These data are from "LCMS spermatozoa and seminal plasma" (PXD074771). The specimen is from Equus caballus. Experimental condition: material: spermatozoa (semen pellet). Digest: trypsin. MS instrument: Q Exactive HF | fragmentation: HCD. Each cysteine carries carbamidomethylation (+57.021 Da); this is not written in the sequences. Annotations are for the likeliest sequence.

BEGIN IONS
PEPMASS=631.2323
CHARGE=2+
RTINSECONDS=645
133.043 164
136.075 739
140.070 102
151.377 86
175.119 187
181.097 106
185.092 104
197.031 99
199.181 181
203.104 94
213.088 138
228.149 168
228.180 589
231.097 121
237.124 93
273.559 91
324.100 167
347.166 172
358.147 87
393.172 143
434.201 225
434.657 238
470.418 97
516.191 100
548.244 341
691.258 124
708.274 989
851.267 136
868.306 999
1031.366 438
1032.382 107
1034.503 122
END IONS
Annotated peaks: y1 175.119, y3 347.166, y4 434.201, y5 548.244, y6 708.274, y7 868.306, y7(2+) 434.657, y8 1031.366, y8(2+) 516.191, b2 231.097, y6-NH3 691.258, y7-NH3 851.267, b2-H2O 213.088, a2 203.104, int. YC 324.100, Imm-C(cam) 133.043, Imm-Y 136.075
Candidate sequences: {"ETYCCNSGDR": "99%"}
Formula: C47H72N16O21S2; Theoretical neutral mass: 1260.4499 Da; Precursor mass error: +0.1 ppm; Backbone bonds with an ion: 7 of 9; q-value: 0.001; Protein: Prostate and testis expressed 2 (A0A3Q2HFM4); Position in protein: 105-114; Taxon: Equus caballus; Neutral mass: 1260.450 Da; Residues whose order the peaks leave open: E1-T2, G8-D9